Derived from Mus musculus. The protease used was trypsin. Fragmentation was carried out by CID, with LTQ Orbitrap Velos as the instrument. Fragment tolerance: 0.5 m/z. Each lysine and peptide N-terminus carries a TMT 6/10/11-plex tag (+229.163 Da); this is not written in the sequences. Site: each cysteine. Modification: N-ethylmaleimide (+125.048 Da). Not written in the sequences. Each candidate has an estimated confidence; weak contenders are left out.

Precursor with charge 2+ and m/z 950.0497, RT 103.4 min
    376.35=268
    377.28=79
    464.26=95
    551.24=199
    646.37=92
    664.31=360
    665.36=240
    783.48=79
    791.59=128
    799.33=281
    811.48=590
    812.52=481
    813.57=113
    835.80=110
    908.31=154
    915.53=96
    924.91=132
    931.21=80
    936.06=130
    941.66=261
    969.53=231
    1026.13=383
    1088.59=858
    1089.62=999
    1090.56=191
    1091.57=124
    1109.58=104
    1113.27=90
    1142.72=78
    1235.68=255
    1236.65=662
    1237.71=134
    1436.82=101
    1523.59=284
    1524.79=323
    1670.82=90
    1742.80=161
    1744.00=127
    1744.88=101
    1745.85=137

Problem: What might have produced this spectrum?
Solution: {"FSSIFPSLNMAVK": "99%"}

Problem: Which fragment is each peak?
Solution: y1 at 376.35, b2 at 464.26, b3 at 551.24, b4-H2O at 646.37, b4 at 664.31, a5 at 783.48, y5 at 791.59, b5 at 811.48, b6 at 908.31, y8 at 1088.59, y9 at 1235.68, b12 at 1523.59, b12 M+1 at 1524.79

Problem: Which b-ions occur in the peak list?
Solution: b2, b3, b4, b5, b6 and b12.